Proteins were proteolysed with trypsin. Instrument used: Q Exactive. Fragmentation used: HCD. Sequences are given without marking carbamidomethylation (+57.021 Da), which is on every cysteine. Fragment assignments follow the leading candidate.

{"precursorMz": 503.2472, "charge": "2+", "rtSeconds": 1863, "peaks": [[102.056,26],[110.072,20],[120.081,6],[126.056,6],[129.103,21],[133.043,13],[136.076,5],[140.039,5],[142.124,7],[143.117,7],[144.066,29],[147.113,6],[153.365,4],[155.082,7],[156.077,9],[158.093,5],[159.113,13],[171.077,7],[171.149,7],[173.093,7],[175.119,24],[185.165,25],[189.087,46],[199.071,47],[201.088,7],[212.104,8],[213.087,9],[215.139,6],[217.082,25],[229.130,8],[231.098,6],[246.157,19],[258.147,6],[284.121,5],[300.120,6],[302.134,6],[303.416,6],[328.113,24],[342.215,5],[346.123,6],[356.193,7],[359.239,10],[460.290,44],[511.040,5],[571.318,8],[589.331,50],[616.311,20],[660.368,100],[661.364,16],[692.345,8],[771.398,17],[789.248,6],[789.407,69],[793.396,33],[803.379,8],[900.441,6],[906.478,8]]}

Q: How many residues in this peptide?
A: Peptide length = 9 residues.

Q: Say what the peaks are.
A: y1 +R (175.12); y2 +A (246.16); y3 +I (359.24); y4 +T (460.29); y5 +E (589.33); y6 +A (660.37); y7 +E (789.41); b2 +DT (217.08); b3 +E (346.12); y1-NH3 (158.09); y2-NH3 (229.13); y3-NH3 (342.22); y5-H2O (571.32); y7-H2O (771.40); b2-H2O (199.07); b3-H2O (328.11); a2 (189.09); int EA-CO (173.09); int EA (201.09); int TE-H2O (213.09); int TI (215.14); int TE (231.10); int TEA (302.13); imm E (102.06)

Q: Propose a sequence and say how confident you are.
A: DTEAETIAR
Estimated probability: 0.99
Alternative assignments: none in contention

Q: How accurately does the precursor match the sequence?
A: Calc. m/z 503.2460, error +2.4 ppm.

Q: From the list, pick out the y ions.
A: y1, y2, y3, y4, y5, y6 and y7.

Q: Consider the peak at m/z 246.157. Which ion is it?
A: What appears at m/z 246.157 is y2, namely the last 2 residues (AR), charge 1+.